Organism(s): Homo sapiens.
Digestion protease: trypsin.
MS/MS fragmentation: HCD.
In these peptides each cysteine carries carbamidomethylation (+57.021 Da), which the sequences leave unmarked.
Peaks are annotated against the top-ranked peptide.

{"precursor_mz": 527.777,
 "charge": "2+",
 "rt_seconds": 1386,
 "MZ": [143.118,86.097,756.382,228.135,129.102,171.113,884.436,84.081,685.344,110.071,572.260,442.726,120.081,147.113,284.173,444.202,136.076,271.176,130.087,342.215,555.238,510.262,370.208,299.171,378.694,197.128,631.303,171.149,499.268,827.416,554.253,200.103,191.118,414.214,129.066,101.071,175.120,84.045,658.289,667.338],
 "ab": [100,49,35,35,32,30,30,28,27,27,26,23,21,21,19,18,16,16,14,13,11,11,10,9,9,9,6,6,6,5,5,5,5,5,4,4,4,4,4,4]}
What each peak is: immonium Q-NH3 at 84.045, immonium K-NH3 at 84.081, immonium L/I at 86.097, immonium Q at 101.071, immonium H at 110.071, internal-GA at 129.066, y1-H2O at 129.102, y1-NH3 at 130.087, a2 at 143.118, y1 at 147.113, b2 at 171.113, internal-GAA at 200.103, b3 at 228.135, a4 at 271.176, y2 at 284.173, b4 at 299.171, a5 at 342.215, b5 at 370.208, y6^2 at 378.694, y7^2 at 414.214, y8^2 at 442.726, y3 at 444.202, y9^2 at 499.268, y4-H2O at 554.253, y4-NH3 at 555.238, y4 at 572.260, y5 at 685.344, y6 at 756.382, y7 at 827.416, y8 at 884.436
Proposed peptide: GLGAAIQCHK
Confidence: 99%
Molecular formula: C44H75N15O13S
Share of listed intensity explained: 88%
From protein: Bromodomain and PHD finger-containing protein 3 (BRPF3, Q9ULD4)
Organism: Homo sapiens
Neutral mass: 1053.539 Da
Residues whose order the peaks leave open: none